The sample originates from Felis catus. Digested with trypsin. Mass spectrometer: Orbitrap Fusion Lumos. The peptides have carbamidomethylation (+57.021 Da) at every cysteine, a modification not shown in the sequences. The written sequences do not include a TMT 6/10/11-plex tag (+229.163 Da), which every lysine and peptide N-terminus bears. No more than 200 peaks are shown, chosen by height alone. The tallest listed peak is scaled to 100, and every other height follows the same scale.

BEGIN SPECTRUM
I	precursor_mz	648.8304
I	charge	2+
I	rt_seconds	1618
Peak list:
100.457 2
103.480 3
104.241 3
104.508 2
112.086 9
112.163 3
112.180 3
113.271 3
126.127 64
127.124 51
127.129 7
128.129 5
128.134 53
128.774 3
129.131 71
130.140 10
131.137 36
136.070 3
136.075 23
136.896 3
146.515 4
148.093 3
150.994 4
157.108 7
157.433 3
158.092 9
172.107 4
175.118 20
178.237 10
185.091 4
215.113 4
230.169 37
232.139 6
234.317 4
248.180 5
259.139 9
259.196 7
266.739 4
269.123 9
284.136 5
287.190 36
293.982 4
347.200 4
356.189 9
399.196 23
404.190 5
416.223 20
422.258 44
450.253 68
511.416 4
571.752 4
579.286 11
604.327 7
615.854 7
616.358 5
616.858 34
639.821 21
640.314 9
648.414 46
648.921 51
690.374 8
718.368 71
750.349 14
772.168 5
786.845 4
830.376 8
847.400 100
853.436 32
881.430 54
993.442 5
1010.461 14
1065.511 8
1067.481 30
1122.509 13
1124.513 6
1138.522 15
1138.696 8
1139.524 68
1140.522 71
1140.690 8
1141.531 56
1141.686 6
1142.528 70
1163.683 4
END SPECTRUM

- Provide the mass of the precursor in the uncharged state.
  It comes to 1295.646 Da, via (m/z − 1.00728) × 2.

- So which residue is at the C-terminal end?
  Arginine (R).

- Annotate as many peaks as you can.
  112.086 imm(R-17)
126.127 tag reporter
127.124 tag reporter
127.129 tag reporter
128.129 tag reporter
128.134 tag reporter
129.131 tag reporter
130.140 tag reporter
131.137 tag reporter
136.075 imm(Y)
157.108 y1-18
158.092 y1-17
175.118 y1
185.091 internal-PS
215.113 y2-17
230.169 intact tag
232.139 y2
259.196 a1
269.123 internal-PGN
287.190 b1
399.196 y4-17
416.223 y4
422.258 a2
450.253 b2
579.286 y5
604.327 b4
639.821 precursor-18^2
640.314 precursor-17^2
690.374 a5
718.368 b5
750.349 y7
830.376 y8-17
847.400 y8
853.436 a6
881.430 b6
993.442 y9-17
1010.461 y9
1065.511 b8

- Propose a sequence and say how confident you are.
  1) GYPGNYPSGR | 0.99